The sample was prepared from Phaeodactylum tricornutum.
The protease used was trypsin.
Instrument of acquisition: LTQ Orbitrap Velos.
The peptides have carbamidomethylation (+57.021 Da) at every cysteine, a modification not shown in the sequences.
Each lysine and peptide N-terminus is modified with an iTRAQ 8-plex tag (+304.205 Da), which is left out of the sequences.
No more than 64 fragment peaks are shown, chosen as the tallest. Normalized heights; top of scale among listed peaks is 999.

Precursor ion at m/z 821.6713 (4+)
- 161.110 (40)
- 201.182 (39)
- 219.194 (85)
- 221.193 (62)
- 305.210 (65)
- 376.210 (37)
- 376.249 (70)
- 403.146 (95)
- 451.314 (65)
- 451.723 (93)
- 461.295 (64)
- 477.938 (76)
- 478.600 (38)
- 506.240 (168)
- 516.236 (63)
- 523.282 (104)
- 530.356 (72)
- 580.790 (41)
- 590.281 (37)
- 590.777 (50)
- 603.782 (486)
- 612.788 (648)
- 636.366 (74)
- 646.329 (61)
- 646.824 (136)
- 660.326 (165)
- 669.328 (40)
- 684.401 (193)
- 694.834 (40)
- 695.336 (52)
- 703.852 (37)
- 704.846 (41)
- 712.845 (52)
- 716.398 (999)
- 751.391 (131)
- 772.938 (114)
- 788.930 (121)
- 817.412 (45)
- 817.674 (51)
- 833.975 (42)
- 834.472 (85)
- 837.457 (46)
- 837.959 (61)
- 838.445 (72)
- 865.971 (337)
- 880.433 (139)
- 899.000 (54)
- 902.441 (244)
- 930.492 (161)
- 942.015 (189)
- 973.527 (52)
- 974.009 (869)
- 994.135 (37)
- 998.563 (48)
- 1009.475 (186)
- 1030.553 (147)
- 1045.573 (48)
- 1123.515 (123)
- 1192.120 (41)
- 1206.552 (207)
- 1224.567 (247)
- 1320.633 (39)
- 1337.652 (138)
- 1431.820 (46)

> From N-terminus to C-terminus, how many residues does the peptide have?
It has 24 residues.

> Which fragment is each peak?
y(4) at 506.240, y(8) at 902.441, y(8)++ at 451.723, y(10)++ +PK at 716.398, y(10)+++ at 477.938, y(11)++ +I at 772.938, y(12)++ +E at 837.457, y(13)++ +G at 865.971, y(14)++ +E at 930.492, y(15)++ +S at 974.009, y(16)++ +I at 1030.553, b(1) +A at 376.249, b(2) +M(+15.99) at 523.282, b(3) +L at 636.366, b(4) +D at 751.391, b(5) +E at 880.433, b(6) +E at 1009.475, b(7) +N at 1123.515, b(8) +T at 1224.567, b(9) +I at 1337.652, y(10)-CH4SO++ at 684.401, y(13)-CH4SO++ at 833.975, y(15)-CH4SO++ at 942.015, b(8)-H2O at 1206.552, b(9)-NH3 at 1320.633, precursor-NH3++++ at 817.412, internal SEGE at 403.146, internal PK at 530.356, cleaved tag at 305.210, y(12)++ iso1 at 837.959

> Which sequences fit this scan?
AM(+15.99)LDEENTISEGEIPKPEAVPSM(+15.99)R
Conf.: 99%
Other contenders: nothing close